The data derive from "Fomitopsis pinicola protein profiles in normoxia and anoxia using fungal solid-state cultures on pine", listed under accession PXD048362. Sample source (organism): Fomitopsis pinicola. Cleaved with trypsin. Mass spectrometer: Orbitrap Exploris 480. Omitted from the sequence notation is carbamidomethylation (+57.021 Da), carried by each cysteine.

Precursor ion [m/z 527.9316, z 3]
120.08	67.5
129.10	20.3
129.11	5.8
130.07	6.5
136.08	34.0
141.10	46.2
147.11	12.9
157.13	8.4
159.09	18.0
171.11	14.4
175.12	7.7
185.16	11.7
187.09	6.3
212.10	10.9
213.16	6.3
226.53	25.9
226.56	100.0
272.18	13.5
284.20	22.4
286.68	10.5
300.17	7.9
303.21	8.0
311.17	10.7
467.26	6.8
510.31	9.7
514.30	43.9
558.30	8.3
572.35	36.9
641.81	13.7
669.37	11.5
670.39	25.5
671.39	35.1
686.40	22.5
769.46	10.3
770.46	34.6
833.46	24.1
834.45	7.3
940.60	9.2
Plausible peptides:
* LWGDNYFNPATRK, probability 0.90
Modified residues: none | Molecular formula: C73H104N20O20 | Precursor mass error: -0.4 ppm | Backbone bonds with an ion: 5 of 12 | Neutral mass: 1580.773 Da | Residues the ladder does not order: L1-W2, G3-Y6, P9-R12
Peak assignments:
120.08,Imm-F
129.10,y1-H2O
129.11,Imm-R
136.08,Imm-Y
147.11,y1
159.09,Imm-W
272.18,a2
286.68,y5^2+
300.17,b2
572.35,y5
641.81,y11^2+
669.37,y6-NH3
686.40,y6
833.46,y7
Another precursor seems to contribute: IGIVGVPNVGK, charge 2, m/z 526.83; its peaks: b2 171.11, b3 284.20, y3 303.21, y5 514.30, y7 670.39, y8 769.46